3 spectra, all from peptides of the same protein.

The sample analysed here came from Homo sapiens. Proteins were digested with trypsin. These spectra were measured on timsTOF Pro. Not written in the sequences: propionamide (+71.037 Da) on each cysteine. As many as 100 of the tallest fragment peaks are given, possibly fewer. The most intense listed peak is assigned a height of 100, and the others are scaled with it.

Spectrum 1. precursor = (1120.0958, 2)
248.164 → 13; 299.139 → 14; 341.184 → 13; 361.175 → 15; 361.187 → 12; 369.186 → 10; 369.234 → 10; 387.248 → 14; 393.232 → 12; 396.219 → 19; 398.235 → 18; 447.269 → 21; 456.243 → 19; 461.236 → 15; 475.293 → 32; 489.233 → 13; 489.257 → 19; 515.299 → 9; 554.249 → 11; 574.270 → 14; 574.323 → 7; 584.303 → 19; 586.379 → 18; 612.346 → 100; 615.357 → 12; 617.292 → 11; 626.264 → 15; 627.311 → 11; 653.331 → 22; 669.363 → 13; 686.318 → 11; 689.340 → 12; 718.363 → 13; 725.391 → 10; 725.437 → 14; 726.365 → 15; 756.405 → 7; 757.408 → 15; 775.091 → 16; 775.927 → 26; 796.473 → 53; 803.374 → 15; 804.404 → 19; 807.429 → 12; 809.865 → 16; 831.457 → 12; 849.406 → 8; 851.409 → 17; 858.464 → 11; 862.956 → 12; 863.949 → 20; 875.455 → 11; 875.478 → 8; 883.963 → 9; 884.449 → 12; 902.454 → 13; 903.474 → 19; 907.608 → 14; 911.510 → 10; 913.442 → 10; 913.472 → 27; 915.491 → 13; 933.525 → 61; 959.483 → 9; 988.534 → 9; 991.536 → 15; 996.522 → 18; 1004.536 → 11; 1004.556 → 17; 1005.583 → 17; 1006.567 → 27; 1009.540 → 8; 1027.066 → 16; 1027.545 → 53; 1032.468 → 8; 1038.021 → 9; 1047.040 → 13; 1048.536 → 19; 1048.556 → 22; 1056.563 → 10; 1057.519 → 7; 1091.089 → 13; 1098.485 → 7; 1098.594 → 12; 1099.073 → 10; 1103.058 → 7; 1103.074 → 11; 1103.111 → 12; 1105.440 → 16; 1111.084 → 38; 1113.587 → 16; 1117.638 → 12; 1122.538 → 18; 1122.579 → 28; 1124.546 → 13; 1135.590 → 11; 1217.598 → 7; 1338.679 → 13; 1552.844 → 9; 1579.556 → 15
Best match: SVAGVTSSNVGYLAHAIHQVTK
Match probability: 99%
Peak identities:
612.346,y5
933.525,y8
796.473,y7
1111.084,p-H2O++
475.293,y4
913.472,y17++
775.927,y14++
396.219,b5-H2O
584.303,b7-H2O
1122.538,b12
996.522,b20++
1004.556,y9
803.374,b9
991.536,y19++
725.437,y6
902.454,b10
248.164,y2
1047.040,b21++
669.363,y12++
689.340,b8
1117.638,y10
862.956,y16++
884.449,b10-H2O
959.483,b11
1038.021,b21-H2O++
1217.598,b13-H2O

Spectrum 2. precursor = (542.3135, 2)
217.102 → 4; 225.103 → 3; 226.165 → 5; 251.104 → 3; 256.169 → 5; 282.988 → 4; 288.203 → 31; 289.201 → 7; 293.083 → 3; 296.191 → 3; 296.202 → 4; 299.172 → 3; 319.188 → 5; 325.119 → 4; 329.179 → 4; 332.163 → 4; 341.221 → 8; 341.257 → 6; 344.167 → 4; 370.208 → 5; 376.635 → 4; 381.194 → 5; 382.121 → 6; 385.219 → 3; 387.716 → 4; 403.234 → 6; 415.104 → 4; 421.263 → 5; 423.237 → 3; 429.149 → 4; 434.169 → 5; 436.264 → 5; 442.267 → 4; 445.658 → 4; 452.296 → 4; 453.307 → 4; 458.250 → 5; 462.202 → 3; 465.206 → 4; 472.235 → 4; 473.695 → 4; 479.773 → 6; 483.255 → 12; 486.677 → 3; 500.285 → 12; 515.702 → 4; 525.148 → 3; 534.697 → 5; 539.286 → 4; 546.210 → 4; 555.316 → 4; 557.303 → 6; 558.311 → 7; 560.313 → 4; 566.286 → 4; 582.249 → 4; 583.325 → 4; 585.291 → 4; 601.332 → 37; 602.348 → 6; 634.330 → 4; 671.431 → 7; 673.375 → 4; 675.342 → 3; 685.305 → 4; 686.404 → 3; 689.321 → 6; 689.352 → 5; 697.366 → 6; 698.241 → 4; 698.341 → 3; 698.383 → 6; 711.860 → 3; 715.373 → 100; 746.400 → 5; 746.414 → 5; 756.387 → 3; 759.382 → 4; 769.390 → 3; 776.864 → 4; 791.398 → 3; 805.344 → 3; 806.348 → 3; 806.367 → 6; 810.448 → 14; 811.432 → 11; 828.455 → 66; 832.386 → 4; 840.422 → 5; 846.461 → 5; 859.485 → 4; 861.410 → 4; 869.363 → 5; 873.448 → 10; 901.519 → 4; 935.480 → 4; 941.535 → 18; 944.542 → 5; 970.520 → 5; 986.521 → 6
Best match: AAILNTPDLR
Match probability: 99%
Peak identities:
715.373,y6
828.455,y7
601.332,y5
288.203,y2
941.535,y8
810.448,y7-H2O
500.285,y4
483.255,y4-NH3
811.432,y7-NH3
341.221,internal ILN
697.366,y6-H2O
403.234,y3
256.169,b3
583.325,y5-H2O
442.267,internal ILNT
385.219,y3-H2O
698.341,y6-NH3

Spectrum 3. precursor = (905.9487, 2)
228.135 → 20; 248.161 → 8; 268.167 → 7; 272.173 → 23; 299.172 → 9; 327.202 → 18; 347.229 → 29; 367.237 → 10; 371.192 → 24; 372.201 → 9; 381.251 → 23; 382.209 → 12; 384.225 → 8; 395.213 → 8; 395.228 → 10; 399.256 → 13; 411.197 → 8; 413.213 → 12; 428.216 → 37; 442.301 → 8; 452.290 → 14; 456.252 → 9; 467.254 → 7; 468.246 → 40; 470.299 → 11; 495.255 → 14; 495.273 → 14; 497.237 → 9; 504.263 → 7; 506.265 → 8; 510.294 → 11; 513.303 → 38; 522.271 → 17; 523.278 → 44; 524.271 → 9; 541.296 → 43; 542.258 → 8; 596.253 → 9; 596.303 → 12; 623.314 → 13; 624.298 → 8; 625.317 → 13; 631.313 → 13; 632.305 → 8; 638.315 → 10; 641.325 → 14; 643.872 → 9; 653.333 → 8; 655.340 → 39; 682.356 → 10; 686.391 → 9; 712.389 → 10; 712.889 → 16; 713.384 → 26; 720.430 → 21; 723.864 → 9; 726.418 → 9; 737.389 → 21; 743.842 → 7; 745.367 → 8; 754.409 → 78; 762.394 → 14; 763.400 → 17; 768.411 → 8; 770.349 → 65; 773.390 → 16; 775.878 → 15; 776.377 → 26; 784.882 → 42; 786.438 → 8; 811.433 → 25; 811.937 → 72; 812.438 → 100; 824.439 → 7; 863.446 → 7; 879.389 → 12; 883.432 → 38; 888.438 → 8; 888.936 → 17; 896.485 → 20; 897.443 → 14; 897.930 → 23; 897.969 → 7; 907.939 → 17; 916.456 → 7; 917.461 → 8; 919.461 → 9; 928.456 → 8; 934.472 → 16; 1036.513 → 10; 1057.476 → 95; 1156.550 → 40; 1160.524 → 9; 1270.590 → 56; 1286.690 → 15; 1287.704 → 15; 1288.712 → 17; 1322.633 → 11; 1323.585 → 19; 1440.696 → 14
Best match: IEQGINVCLCQSYAK
Match probability: 99%
Peak identities:
1057.476,y8
754.409,b7
770.349,y6
1270.590,y10
541.296,b5
784.882,y13++
468.246,y4
1156.550,y9
655.340,b6
883.432,y7
513.303,a5
428.216,b4
776.377,y13-H2O++ 13C
371.192,b3
737.389,b7-NH3
228.135,internal IN
327.202,internal INV
775.878,y13-H2O++
1440.696,y12
413.213,internal QGIN
596.303,y5
638.315,b6-NH3
726.418,a7
299.172,internal QGI
524.271,b5-NH3
928.456,b8
384.225,internal GINV

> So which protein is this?
Aspartate aminotransferase, mitochondrial (GOT2, P00505).

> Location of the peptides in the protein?
IEQGINVCLCQSYAK (265-279), AAILNTPDLR (328-337), SVAGVTSSNVGYLAHAIHQVTK (409-430).

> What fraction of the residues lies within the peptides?
Residue count: 47 covered of 430 total (11%).